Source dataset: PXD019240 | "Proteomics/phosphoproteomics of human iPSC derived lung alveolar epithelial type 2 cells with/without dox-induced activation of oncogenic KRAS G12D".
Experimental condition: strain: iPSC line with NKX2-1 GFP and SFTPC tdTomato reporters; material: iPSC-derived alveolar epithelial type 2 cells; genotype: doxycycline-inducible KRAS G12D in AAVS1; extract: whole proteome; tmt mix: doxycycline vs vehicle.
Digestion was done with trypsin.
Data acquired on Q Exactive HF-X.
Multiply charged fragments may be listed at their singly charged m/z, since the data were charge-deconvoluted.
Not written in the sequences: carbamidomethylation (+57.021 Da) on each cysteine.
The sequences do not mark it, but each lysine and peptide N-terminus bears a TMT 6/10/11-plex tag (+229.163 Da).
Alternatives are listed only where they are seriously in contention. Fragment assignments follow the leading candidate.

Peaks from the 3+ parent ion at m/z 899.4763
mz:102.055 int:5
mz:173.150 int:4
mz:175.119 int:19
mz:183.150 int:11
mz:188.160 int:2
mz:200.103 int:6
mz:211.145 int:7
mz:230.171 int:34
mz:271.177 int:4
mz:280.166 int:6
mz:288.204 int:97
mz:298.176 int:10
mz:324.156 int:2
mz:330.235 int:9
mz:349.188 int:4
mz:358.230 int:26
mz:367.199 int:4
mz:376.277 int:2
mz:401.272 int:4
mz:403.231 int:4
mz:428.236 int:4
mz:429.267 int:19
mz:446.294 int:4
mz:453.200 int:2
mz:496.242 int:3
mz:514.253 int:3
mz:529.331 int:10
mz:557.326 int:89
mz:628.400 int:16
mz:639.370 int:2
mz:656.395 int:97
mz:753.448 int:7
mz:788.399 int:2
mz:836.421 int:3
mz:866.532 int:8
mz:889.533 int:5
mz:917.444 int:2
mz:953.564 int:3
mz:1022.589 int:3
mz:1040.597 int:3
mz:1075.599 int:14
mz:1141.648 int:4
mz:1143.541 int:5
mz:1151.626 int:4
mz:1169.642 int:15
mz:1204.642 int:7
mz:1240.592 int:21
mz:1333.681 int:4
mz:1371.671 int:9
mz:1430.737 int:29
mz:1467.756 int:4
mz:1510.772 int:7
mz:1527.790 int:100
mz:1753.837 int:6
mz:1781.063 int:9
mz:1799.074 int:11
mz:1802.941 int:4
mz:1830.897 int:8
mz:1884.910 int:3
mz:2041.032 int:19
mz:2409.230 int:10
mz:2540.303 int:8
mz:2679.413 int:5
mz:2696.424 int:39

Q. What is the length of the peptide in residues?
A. The peptide has 20 residues.

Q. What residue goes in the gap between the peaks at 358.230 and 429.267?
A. The step is 71.037; alanine (A) has residue mass 71.037 and matches it.

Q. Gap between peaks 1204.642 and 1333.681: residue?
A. Here the gap is 129.039, a match for glutamate (E) with its residue mass of 129.043.

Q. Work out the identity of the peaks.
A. 175.119 -> y1, 288.204 -> y2, 403.231 -> y3, 889.533 -> y5, 1075.599 -> y7, 1204.642 -> y8, 1333.681 -> y9, 1430.737 -> y10, 1527.790 -> y11, 1830.897 -> y14, 2041.032 -> y16, 358.230 -> b1, 429.267 -> b2, 557.326 -> b3, 656.395 -> b4, 753.448 -> b5, 866.532 -> b6, 953.564 -> b7, 1040.597 -> b8, 1169.642 -> b9, 2409.230 -> b18, 271.177 -> y2-NH3, 1510.772 -> y11-NH3, 639.370 -> b4-NH3, 1022.589 -> b8-H2O, 1151.626 -> b9-H2O, 330.235 -> a1, 401.272 -> a2, 529.331 -> a3, 628.400 -> a4, 1141.648 -> a9, 2696.424 -> prec, 183.150 -> int(PI-CO), 200.103 -> int(AQ), 211.145 -> int(PI), 280.166 -> int(PIS-H2O), 298.176 -> int(PIS), 324.156 -> int(EPP), 453.200 -> int(EPPE), 514.253 -> int(PISSE), 102.055 -> imm E, 230.171 -> tag ion

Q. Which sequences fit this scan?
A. {"QAQVPISSEPPEEGEKEDLR": 0.99}

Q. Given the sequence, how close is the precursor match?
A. That is an error of 0.0 ppm, since the calculated m/z is 899.4763.

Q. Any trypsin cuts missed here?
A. Cleavage did not occur after K16; the total is 1.